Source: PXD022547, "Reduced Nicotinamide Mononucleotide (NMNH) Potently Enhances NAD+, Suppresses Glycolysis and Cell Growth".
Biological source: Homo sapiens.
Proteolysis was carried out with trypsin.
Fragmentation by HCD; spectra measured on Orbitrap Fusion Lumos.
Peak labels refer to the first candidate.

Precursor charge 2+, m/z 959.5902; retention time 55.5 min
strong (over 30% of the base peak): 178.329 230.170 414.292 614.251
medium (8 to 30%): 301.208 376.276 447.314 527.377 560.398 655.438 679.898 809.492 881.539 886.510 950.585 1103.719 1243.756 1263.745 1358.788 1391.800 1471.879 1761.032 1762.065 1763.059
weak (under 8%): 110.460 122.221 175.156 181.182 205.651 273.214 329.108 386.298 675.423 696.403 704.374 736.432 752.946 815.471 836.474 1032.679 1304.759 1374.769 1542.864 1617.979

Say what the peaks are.
intact tag 230.170, a1 273.214, b1 301.208, y1 376.276, a2 386.298, b2 414.292, y2 447.314, b3 527.377, y3 560.398, b4 655.438, y4 675.423, b8++ 679.898, y8++ 696.403, b9++ 736.432, y9++ 752.946, y10++ 809.492, b5 815.471, b6 886.510, prec-H2O++ 950.585, y5 1032.679, y6 1103.719, b7 1243.756, y7 1263.745, b8 1358.788, y8-NH3 1374.769, y8 1391.800, b9 1471.879, y10 1617.979

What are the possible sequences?
(+229.16)-ALIQC(+57.02)AK(+229.16)DIAK(+229.16)
How sure: 99%

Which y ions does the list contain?
y1, y2, y3, y4, y5, y6, y7, y8, y9 and y10.

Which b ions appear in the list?
b1, b2, b3, b4, b5, b6, b7, b8 and b9.